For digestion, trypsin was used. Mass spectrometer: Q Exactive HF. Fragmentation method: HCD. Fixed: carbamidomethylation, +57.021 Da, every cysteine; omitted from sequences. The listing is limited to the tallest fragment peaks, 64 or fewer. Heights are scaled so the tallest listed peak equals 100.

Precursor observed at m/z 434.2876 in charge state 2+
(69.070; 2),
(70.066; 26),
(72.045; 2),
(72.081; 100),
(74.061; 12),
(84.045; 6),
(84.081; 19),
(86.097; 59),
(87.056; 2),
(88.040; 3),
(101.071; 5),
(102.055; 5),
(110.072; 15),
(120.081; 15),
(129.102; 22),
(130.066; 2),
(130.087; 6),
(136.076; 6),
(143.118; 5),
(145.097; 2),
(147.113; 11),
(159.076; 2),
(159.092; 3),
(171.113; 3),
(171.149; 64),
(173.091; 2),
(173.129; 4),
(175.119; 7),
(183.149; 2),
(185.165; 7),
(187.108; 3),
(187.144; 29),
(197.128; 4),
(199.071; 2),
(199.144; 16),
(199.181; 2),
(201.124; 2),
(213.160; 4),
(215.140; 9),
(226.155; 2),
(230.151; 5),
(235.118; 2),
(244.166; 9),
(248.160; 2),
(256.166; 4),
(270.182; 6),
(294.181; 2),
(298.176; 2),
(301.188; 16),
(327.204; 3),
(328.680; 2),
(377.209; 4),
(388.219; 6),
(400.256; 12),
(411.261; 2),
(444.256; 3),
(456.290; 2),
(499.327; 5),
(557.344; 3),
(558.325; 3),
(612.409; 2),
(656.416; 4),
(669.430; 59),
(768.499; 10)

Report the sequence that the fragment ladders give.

For precursor m/z 434.2876 and charge 2+: neutral mass 866.561 Da.

The y series is read from the C-terminus and starts from water plus a proton (19.018):
y1 147.113: +128.095 = K
y2 244.166: +97.053 = P
y3 301.188: +57.022 = G
y4 400.256: +99.068 = V
y5 499.327: +99.071 = V
y6 612.409: +113.082 = L/I
y7 669.430: +57.021 = G
y8 768.499: +99.069 = V
Subtracting the last y ion from MH+: 99.07 = V

Take a proton (1.007) as the start and read the b series from the N-terminus:
b2 199.144: +198.137 = a gap consistent with V + V
b3 256.166: +57.022 = G

Result: VVGLVVGPK, 866.559 Da (calculated). Note that the steps do not separate L from I.

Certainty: firm, 99%
Matched peaks: 70.066 is Imm-P | 72.081 is Imm-V | 84.081 is Imm-K-NH3 | 86.097 is Imm-L/I | 129.102 is y1-H2O | 130.087 is y1-NH3 | 143.118 is int GL-CO | 147.113 is y1 | 171.113 is int GL | 171.149 is a2 | 185.165 is int LV-CO | 199.144 is b2 | 213.160 is int LV | 226.155 is y2-H2O | 244.166 is y2 | 256.166 is b3 | 270.182 is int VGL | 301.188 is y3 | 400.256 is y4 | 499.327 is y5 | 612.409 is y6 | 669.430 is y7 | 768.499 is y8